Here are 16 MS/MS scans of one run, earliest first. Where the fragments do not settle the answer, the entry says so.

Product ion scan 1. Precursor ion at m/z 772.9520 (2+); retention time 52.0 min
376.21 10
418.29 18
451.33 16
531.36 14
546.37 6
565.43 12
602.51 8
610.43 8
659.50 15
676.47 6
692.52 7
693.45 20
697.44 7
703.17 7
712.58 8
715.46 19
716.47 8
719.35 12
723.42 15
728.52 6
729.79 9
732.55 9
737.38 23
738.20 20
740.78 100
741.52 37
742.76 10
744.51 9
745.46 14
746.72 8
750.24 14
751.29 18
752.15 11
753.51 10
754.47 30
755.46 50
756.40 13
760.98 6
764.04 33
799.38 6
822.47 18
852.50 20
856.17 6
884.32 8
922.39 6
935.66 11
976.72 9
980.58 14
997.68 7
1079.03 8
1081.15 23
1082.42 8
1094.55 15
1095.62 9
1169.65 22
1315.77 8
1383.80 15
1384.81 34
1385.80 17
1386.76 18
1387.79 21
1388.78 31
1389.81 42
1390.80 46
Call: [TMTpro]-ASFLEQNK[TMTpro]
Estimated probability: 0.99
Calculated monoisotopic mass: 1543.8855 Da
Source protein: Isoform 3 of Microtubule-associated protein 4 (MAP4, P27816-3)
Interpreted peaks: 376.21: b1; 451.33: y1; 565.43: y2; 610.43: b3; 676.47: y3-NH3; 693.45: y3; 723.42: b4; 764.04: precursor-H2O(2+); 822.47: y4; 852.50: b5; 935.66: y5; 980.58: b6; 1094.55: b7; 1095.62: b7+i; 1169.65: y7

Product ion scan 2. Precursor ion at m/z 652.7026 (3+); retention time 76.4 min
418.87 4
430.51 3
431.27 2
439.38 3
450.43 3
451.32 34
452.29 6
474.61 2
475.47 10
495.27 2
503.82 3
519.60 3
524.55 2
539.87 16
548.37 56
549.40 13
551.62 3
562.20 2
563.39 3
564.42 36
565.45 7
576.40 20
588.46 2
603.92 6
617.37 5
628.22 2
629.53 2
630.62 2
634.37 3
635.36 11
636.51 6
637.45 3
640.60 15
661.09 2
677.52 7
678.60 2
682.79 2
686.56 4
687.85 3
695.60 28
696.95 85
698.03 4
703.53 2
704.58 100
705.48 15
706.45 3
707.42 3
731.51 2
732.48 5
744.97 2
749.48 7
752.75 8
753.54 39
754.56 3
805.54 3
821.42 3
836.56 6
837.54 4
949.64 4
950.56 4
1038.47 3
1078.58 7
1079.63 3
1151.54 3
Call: [TMTpro]-AFLAELEQNSPK[TMTpro] isolated at M+1
Estimated probability: 0.40
Runners-up: [TMTpro]-AFLAELEQ[Deamidated]NSPK[TMTpro] [0.40]; [TMTpro]-AFLAELEQN[Deamidated]SPK[TMTpro] [0.05]; anything else [0.15]
Source protein: Microtubule-actin cross-linking factor 1, isoforms 1/2/3/4/5 (MACF1, Q9UPN3)
Interpreted peaks, assuming the first: 451.32: y1; 452.29: y1+i; 475.47: b6(2+); 503.82: y6(2+); 539.87: b7(2+); 548.37: y2; 549.40: y2+i; 617.37: y3-H2O; 635.36: y3; 695.60: b10-H2O(2+); 704.58: b10(2+); 749.48: y4; 836.56: b5; 837.54: b5+i; 949.64: b6; 1078.58: b7; 1079.63: b7+i

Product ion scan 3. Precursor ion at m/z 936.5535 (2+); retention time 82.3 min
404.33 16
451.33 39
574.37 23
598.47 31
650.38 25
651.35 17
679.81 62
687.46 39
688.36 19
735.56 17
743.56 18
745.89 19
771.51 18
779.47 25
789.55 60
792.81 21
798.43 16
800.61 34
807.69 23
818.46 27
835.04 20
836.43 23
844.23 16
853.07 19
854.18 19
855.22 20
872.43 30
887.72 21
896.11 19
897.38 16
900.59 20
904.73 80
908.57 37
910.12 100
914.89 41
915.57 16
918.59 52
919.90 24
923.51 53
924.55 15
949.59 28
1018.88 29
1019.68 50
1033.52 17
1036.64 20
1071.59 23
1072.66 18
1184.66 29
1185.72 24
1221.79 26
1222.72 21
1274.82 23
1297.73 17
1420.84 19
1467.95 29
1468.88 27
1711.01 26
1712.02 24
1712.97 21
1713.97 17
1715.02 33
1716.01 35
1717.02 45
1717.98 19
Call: [TMTpro]-VGLLLEYEAQK[TMTpro] isolated at M+1
Estimated probability: 0.55
Runners-up: anything else [0.45]
Interpreted peaks: 404.33: b1; 451.33: y1; 574.37: b3; 650.38: y3; 687.46: b4; 688.36: b4+i; 779.47: y4; 800.61: b5; 1071.59: y6; 1072.66: y6+i; 1184.66: y7; 1185.72: y7+i; 1221.79: b8; 1222.72: b8+i; 1274.82: b9-H2O; 1297.73: y8; 1420.84: b10; 1467.95: y10; 1468.88: y10+i

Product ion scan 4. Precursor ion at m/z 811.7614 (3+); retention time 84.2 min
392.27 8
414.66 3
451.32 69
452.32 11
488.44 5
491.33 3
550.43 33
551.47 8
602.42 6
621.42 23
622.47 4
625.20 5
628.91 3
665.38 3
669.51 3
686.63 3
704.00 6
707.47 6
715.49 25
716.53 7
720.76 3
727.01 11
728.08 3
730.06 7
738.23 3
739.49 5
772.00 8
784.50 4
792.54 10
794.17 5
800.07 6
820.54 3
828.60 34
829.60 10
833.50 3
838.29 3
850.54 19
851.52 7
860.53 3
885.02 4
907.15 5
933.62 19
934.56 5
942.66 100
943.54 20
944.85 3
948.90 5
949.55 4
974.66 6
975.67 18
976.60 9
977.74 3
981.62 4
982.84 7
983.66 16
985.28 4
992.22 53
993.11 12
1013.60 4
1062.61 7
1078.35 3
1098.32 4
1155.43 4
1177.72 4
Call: [TMTpro]-SPLIIFSDC[Carbamidomethyl]DMNN[Deamidated]AVK[TMTpro]
Estimated probability: 0.60
Runners-up: [TMTpro]-SPLIIFSDC[Carbamidomethyl]DMN[Deamidated]NAVK[TMTpro] [0.40]
Positional isomers that this scan does not fully resolve.
Source protein: 4-trimethylaminobutyraldehyde dehydrogenase (ALDH9A1, P49189)
Interpreted peaks, assuming the first: 392.27: b1; 451.32: y1; 452.32: y1+i; 491.33: y6(2+); 550.43: y2; 551.47: y2+i; 602.42: b3; 621.42: y3; 622.47: y3+i; 628.91: y8(2+); 669.51: b9(2+); 715.49: b4; 716.53: b4+i; 727.01: b10(2+); 730.06: y10(2+); 792.54: b11(2+); 828.60: b5; 829.60: b5+i; 833.50: y5-NH3; 850.54: y5; 851.52: y5+i; 933.62: b14-H2O(2+); 942.66: b14(2+); 975.67: b6; 976.60: b6+i; 981.62: y6; 992.22: b15(2+); 1062.61: b7; 1177.72: b8

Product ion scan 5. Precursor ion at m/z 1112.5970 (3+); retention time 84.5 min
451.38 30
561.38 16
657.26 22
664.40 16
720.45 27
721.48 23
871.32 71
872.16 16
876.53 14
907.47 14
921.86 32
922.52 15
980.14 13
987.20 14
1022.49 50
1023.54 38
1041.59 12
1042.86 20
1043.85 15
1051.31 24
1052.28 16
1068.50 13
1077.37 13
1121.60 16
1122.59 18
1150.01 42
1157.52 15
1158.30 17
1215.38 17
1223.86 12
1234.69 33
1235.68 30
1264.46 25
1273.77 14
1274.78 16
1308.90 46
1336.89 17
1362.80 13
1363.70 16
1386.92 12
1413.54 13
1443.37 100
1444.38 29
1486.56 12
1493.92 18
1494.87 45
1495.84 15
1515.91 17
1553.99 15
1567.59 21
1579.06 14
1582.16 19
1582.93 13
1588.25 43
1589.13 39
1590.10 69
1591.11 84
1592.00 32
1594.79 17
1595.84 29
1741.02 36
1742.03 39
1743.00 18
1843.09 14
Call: [TMTpro]-GSGSAGWDVIQMTPQ[Deamidated]EIAVNLRPGDK[TMTpro]
Estimated probability: 0.35
Runners-up: [TMTpro]-GSGSAGWDVIQ[Deamidated]MTPQEIAVNLRPGDK[TMTpro] [0.35]; [TMTpro]-GSGSAGWDVIQMTPQEIAVNLRPGDK[TMTpro] isolated at M+1 [0.15]; anything else [0.15]
Source protein: Integrin beta-5 (ITGB5, P18084)
Interpreted peaks, assuming the first: 451.38: y1; 561.38: b9(2+); 664.40: b5; 720.45: y4; 871.32: y13(2+); 876.53: y5; 907.47: b7; 921.86: y14(2+); 1022.49: b8; 1023.54: b8+i; 1121.60: b9; 1157.52: y18(2+); 1215.38: y19(2+); 1234.69: b10; 1235.68: b10+i; 1273.77: y9; 1308.90: b22(2+); 1336.89: y21(2+); 1362.80: b11; 1386.92: y10; 1443.37: b25(2+); 1493.92: b12; 1515.91: y11; 1594.79: b13; 1843.09: y14

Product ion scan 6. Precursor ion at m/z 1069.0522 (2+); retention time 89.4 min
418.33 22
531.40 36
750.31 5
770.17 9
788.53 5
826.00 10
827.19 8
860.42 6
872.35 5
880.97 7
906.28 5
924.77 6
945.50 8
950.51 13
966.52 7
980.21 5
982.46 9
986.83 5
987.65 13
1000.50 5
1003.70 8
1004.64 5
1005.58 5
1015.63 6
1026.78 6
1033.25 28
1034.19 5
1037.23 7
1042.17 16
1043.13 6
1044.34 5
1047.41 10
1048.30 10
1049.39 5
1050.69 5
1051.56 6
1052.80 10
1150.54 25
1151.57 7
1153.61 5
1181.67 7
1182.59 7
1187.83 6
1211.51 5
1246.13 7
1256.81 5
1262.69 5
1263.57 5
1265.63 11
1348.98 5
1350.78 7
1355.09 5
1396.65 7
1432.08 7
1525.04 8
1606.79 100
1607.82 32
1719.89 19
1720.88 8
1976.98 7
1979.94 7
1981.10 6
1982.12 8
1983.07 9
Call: [TMTpro]-LIPLMDAEYANYYTR
Estimated probability: 0.99
Calculated monoisotopic mass: 2136.0886 Da
Source protein: Splicing factor 3B subunit 1 (SF3B1, O75533)
Interpreted peaks: 418.33: b1; 531.40: b2; 860.42: y14(2+); 950.51: y7; 987.65: b6; 1150.54: y9; 1151.57: y9+i; 1187.83: b8; 1265.63: y10; 1350.78: b9; 1396.65: y11; 1606.79: y13; 1607.82: y13+i; 1719.89: y14; 1720.88: y14+i

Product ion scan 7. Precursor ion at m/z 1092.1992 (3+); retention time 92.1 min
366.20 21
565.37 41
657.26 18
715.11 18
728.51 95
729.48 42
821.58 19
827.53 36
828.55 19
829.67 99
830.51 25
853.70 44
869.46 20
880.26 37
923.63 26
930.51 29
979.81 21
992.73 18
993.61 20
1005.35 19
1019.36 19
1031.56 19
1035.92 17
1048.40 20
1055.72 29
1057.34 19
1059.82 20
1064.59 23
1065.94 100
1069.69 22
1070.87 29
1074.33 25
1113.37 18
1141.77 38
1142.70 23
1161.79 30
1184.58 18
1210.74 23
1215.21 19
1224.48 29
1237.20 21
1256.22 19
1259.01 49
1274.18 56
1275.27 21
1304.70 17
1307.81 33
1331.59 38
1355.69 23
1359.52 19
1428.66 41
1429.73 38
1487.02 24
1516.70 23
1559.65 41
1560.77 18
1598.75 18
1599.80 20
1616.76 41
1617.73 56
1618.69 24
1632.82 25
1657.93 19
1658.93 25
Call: [TMTpro]-MC[Carbamidomethyl]SWSLDMLSTPQESM[Oxidation]ELVYNK[TMTpro] isolated at M+1
Estimated probability: 0.75
Runners-up: [TMTpro]-MC[Carbamidomethyl]SWSLDMLSTPQ[Deamidated]ESM[Oxidation]ELVYNK[TMTpro] [0.10]; anything else [0.15]
Deamidation and a 13C precursor both add about 1 Da.
Source protein: Cytoplasmic dynein 1 intermediate chain 1 (DYNC1I1, O14576)
Interpreted peaks, assuming the first: 565.37: y2; 728.51: y3; 729.48: y3+i; 827.53: y4; 828.55: y4+i; 829.67: y11(2+); 869.46: b4; 880.26: y12(2+); 923.63: y13(2+); 1069.69: y6; 1184.58: b7; 1215.21: b18-H2O(2+); 1224.48: b18(2+); 1428.66: b9; 1429.73: b9+i; 1560.77: y10; 1598.75: b11-H2O; 1599.80: b11-H2O+i; 1616.76: b11; 1657.93: y11

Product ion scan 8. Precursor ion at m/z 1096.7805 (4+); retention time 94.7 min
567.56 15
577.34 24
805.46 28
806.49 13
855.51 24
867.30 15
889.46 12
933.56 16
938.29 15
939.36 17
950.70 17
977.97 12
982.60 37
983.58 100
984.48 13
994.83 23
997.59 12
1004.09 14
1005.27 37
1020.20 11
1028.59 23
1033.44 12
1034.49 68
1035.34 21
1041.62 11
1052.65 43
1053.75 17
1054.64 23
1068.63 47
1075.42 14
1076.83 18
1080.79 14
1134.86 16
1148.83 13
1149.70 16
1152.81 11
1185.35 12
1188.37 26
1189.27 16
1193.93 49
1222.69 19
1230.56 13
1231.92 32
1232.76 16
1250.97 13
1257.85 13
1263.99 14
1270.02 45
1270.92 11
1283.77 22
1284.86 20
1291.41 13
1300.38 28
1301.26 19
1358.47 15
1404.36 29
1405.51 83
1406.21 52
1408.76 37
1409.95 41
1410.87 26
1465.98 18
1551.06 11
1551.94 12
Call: [TMTpro]-AQFMSLWDGLDTDHSC[Carbamidomethyl]QVIVMGATNRPQDLDSAIMR isolated at M+1
Estimated probability: 0.50
Runners-up: [TMTpro]-AQFMSLWDGLDTDHSC[Carbamidomethyl]QVIVMGATN[Deamidated]RPQDLDSAIMR [0.25]; [TMTpro]-AQFMSLWDGLDTDHSC[Carbamidomethyl]QVIVMGATNRPQ[Deamidated]DLDSAIMR [0.05]; anything else [0.20]
Interpreted peaks, assuming the first: 577.34: y5; 805.46: y7; 806.49: y7+i; 867.30: y23(3+); 938.29: y17(2+); 939.36: y25(3+); 982.60: b6; 994.83: y18(2+); 1005.27: b15(2+); 1034.49: y28(3+); 1134.86: y30(3+); 1188.37: y21(2+); 1193.93: b29(3+); 1231.92: y22(2+); 1270.02: b31(3+); 1283.77: b8; 1284.86: b8+i; 1300.38: y23(2+); 1465.98: y26(2+); 1551.06: y28(2+)

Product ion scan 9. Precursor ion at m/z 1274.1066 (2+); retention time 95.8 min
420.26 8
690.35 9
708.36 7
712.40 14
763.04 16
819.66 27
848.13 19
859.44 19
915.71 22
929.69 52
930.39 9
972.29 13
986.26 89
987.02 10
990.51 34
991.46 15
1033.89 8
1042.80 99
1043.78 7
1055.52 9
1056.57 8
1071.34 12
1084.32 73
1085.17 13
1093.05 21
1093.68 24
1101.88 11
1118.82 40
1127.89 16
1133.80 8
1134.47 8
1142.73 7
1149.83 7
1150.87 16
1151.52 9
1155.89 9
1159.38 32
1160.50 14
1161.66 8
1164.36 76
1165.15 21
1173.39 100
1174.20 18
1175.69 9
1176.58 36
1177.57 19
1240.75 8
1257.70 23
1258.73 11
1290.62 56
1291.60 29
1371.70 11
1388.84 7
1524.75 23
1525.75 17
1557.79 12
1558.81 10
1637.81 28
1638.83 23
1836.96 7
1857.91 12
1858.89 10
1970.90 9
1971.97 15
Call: [TMTpro]-DYEFMWNPHLGYILTC[Carbamidomethyl]PS
Estimated probability: 0.99
Calculated monoisotopic mass: 2546.1935 Da
Source protein: Creatine kinase B-type (CKB, P12277)
Interpreted peaks: 420.26: b1; 690.35: y6; 712.40: b3; 763.04: b9(2+); 819.66: b10(2+); 848.13: b11(2+); 859.44: b4; 929.69: b12(2+); 986.26: b13(2+); 990.51: b5; 991.46: b5+i; 1042.80: b14(2+); 1055.52: y17-H2O(2+); 1093.05: b15(2+); 1142.73: y10-H2O; 1173.39: b16(2+); 1176.58: b6; 1177.57: b6+i; 1257.70: y11; 1258.73: y11+i; 1290.62: b7; 1291.60: b7+i; 1371.70: y12; 1524.75: b9; 1525.75: b9+i; 1557.79: y13; 1558.81: y13+i; 1637.81: b10; 1638.83: b10+i; 1857.91: b12; 1858.89: b12+i; 1970.90: b13

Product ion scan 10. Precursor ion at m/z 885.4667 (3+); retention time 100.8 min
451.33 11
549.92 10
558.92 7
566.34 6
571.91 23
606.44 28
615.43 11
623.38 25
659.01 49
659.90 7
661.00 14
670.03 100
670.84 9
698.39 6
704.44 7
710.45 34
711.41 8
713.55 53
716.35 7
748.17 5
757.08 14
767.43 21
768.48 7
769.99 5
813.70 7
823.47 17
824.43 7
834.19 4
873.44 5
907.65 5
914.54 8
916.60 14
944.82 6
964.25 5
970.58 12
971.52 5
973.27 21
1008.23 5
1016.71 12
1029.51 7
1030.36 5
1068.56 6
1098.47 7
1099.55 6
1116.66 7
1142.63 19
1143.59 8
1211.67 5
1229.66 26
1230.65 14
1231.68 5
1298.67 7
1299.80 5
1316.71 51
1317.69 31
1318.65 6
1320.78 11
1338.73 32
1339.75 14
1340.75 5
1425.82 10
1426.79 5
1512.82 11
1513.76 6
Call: [TMTpro]-YDAIFDSLSPVN[Deamidated]GFLSGDK[TMTpro]
Estimated probability: 0.95
Calculated monoisotopic mass: 2653.3772 Da
Source protein: Epidermal growth factor receptor substrate 15 (EPS15, P42566)
Interpreted peaks: 451.33: y1; 566.34: y2; 571.91: y8(2+); 606.44: y3-NH3 or b8-H2O(2+); 615.43: b8(2+); 623.38: y3; 659.01: b9(2+); 661.00: y10-H2O(2+); 670.03: y10(2+); 698.39: b10-H2O(2+); 704.44: y11-H2O(2+); 710.45: y4; 711.41: y4+i; 713.55: y11(2+); 757.08: b11(2+); 767.43: b4; 768.48: b4+i; 769.99: y12(2+); 813.70: y13(2+); 823.47: y5; 824.43: y5+i; 907.65: b14-H2O(2+); 914.54: b5; 916.60: b14(2+); 970.58: y6; 971.52: y6+i; 973.27: b15(2+); 1016.71: b16(2+); 1029.51: b6; 1030.36: b6+i; 1098.47: b7-H2O; 1099.55: b7-H2O+i; 1116.66: b7; 1142.63: y8; 1143.59: y8+i; 1211.67: b8-H2O; 1229.66: b8; 1230.65: b8+i; 1298.67: b9-H2O; 1299.80: b9-H2O+i; 1316.71: b9; 1317.69: b9+i; 1320.78: y10-H2O; 1338.73: y10; 1339.75: y10+i; 1425.82: y11; 1426.79: y11+i; 1512.82: b11; 1513.76: b11+i

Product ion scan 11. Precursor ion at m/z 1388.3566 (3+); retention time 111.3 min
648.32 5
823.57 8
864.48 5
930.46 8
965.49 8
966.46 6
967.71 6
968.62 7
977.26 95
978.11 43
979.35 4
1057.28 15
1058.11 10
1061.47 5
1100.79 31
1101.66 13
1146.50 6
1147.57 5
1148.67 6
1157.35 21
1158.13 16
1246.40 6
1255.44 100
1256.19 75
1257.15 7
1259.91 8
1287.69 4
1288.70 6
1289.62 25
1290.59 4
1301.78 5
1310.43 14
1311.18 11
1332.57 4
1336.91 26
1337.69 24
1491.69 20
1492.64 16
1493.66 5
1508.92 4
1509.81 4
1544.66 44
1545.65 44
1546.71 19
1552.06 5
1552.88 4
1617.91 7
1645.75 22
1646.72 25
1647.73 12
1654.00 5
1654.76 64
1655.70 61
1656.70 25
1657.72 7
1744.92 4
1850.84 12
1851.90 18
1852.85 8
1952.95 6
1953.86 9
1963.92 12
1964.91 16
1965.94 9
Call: [TMTpro]-SN[Deamidated]GLGPVMSGNTAYPVISC[Carbamidomethyl]PPLTPDWGVQDVWSSLR
Estimated probability: 0.75
Runners-up: anything else [0.25]
Interpreted peaks: 648.32: y5; 823.57: y14(2+); 930.46: b7; 977.26: y17(2+); 1057.28: y18(2+); 1061.47: b8; 1100.79: y19(2+); 1146.50: y10; 1147.57: y10+i; 1157.35: y20(2+); 1255.44: y22(2+); 1259.91: b22(2+); 1310.43: b23(2+); 1332.57: y11; 1336.91: y23(2+); 1491.69: b13; 1492.64: b13+i; 1544.66: y13; 1545.65: y13+i; 1552.06: y28(2+); 1645.75: y14; 1646.72: y14+i; 1654.76: b14; 1655.70: b14+i; 1850.84: b16; 1851.90: b32(2+); 1952.95: y17; 1963.92: b17; 1964.91: b17+i

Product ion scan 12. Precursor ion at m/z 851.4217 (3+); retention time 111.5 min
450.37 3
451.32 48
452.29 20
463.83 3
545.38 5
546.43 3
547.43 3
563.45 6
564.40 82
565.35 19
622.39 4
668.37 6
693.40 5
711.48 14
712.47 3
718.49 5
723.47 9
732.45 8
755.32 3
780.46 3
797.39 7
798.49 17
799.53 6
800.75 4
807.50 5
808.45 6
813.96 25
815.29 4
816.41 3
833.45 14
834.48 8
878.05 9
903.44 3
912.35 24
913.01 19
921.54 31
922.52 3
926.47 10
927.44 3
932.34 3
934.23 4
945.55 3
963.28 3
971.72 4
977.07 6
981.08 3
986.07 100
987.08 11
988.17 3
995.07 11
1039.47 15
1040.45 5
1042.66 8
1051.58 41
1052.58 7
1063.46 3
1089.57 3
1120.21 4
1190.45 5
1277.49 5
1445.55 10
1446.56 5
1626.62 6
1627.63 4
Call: [TMTpro]-FSEEELC[Trioxidation]SWYQSFLK[TMTpro]
Estimated probability: 0.90
Calculated monoisotopic mass: 2551.2438 Da
Source protein: Recoverin (RCVRN, P35243)
Interpreted peaks: 451.32: y1; 545.38: y6(2+); 564.40: y2; 565.35: y2+i; 668.37: b3; 711.48: y3; 712.47: y3+i; 723.47: b9-H2O(2+); 732.45: b9(2+); 780.46: y4-H2O; 797.39: b4; 798.49: y4; 799.53: y4+i; 813.96: b10(2+) or y10(2+); 878.05: b11(2+); 912.35: b12-H2O(2+); 921.54: b12(2+); 926.47: b5 or y5; 986.07: b13-H2O(2+); 995.07: b13(2+); 1039.47: b6; 1040.45: b6+i; 1089.57: y6; 1190.45: b7; 1277.49: b8; 1445.55: b9-H2O; 1446.56: b9-H2O+i; 1626.62: b10; 1627.63: b10+i

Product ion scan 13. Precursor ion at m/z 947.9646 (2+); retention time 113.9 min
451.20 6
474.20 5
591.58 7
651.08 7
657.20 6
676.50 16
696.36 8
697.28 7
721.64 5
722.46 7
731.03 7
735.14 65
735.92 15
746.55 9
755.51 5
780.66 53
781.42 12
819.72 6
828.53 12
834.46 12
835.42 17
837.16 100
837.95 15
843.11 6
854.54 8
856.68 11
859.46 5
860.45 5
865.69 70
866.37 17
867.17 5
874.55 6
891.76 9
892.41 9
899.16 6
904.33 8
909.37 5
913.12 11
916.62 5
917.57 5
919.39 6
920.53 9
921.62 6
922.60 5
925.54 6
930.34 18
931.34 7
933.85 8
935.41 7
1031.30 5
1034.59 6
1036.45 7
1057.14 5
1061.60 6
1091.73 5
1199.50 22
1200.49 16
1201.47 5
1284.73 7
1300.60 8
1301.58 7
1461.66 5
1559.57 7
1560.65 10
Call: [TMTpro]-DIDWTTYTC[Carbamidomethyl]VLGF
Estimated probability: 0.90
Calculated monoisotopic mass: 1893.9143 Da
Source protein: Echinoderm microtubule-associated protein-like 4 (EML4, Q9HC35)
Interpreted peaks: 696.36: y6; 834.46: b4; 859.46: y7; 917.57: b5-H2O; 935.41: b5; 1036.45: b6; 1061.60: y9; 1199.50: b7; 1200.49: b7+i; 1300.60: b8; 1301.58: b8+i; 1559.57: b10

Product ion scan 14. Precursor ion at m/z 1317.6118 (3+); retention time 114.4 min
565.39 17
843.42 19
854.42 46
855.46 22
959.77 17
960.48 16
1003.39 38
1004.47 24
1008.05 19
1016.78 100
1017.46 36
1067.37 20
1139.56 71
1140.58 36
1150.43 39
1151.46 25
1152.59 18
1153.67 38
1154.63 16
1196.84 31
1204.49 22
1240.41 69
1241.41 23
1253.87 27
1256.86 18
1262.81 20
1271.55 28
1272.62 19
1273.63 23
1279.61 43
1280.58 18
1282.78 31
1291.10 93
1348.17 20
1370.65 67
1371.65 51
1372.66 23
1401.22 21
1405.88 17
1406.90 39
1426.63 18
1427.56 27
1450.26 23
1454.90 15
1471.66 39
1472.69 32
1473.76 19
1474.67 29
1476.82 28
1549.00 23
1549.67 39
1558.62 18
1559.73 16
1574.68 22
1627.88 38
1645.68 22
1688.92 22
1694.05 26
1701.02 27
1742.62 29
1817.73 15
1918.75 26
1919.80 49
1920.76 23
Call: unknown

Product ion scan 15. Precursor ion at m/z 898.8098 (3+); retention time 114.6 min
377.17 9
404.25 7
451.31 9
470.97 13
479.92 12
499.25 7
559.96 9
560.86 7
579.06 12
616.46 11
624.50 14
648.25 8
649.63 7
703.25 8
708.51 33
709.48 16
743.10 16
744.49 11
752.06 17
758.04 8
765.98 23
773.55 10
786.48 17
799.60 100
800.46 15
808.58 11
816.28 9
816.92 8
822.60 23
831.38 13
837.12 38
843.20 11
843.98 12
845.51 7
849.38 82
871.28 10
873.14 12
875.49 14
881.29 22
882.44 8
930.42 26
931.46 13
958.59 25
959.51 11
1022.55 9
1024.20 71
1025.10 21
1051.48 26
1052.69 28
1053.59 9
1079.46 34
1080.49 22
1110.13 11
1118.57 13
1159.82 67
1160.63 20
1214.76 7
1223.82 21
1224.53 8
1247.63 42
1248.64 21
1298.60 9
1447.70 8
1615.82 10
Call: [TMTpro]-VLVQTLC[Carbamidomethyl]EPASIGFNIGDVQVM
Estimated probability: 0.90
Calculated monoisotopic mass: 2693.4093 Da
Source protein: DNA-dependent protein kinase catalytic subunit (PRKDC, P78527)
Interpreted peaks: 377.17: y3; 404.25: b1; 499.25: b2-H2O; 559.96: b7(2+); 616.46: b3; 624.50: b8(2+); 648.25: y6; 708.51: b10(2+); 743.10: b11-H2O(2+); 744.49: b4; 752.06: b11(2+); 799.60: b12-H2O(2+); 808.58: b12(2+); 837.12: b13(2+); 845.51: b5; 875.49: y8; 958.59: b6; 959.51: b6+i; 1022.55: y9; 1024.20: b16(2+); 1052.69: b17(2+); 1079.46: y10; 1080.49: y10+i; 1110.13: b18(2+); 1118.57: b7; 1159.82: b19(2+); 1214.76: b20-H2O(2+); 1223.82: b20(2+); 1247.63: b8; 1248.64: b8+i; 1447.70: y14; 1615.82: b12

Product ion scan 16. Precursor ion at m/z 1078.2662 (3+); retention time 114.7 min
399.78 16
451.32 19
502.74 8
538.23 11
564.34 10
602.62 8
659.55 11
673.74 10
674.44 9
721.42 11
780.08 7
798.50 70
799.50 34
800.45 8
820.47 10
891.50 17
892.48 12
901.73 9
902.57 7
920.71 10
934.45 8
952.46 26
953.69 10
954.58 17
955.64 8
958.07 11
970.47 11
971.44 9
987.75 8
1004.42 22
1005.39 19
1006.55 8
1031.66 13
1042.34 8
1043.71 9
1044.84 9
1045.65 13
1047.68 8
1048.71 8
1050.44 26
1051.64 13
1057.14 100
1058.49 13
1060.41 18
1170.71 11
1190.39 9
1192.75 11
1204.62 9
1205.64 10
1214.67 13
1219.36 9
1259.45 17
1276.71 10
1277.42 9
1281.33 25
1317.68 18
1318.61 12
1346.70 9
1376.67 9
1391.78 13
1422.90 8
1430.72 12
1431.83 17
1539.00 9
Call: [TMTpro]-VTSEVALAEILGADLQM[Oxidation]LSGDPHLK[TMTpro] isolated at M+1
Estimated probability: 0.90
Calculated monoisotopic mass: 3230.7718 Da
Source protein: Retinol-binding protein 3 (RBP3, P10745)
Interpreted peaks: 399.78: y4(2+); 451.32: y1; 502.74: b7(2+); 564.34: y2; 659.55: y9(2+) or b10(2+); 721.42: b4; 798.50: y4; 799.50: y4+i; 820.47: b5; 891.50: b6; 892.48: b6+i; 901.73: y14(2+); 952.46: y6-H2O; 958.07: y15(2+) or b16(2+); 970.47: y6; 1004.42: b7; 1031.66: b17(2+); 1047.68: a8; 1170.71: y8; 1204.62: b9; 1317.68: y9 or b10; 1430.72: b11

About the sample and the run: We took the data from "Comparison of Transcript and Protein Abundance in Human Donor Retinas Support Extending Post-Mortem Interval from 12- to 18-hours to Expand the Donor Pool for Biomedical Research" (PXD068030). The sample was prepared from Homo sapiens. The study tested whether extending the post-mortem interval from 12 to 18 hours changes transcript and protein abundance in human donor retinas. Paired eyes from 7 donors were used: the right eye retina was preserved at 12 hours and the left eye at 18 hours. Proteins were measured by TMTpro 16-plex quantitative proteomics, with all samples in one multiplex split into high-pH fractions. Enzyme: trypsin. Which instrument and fragmentation? Orbitrap Eclipse and CID. Fragment masses are of low resolution, good to about 0.5 m/z.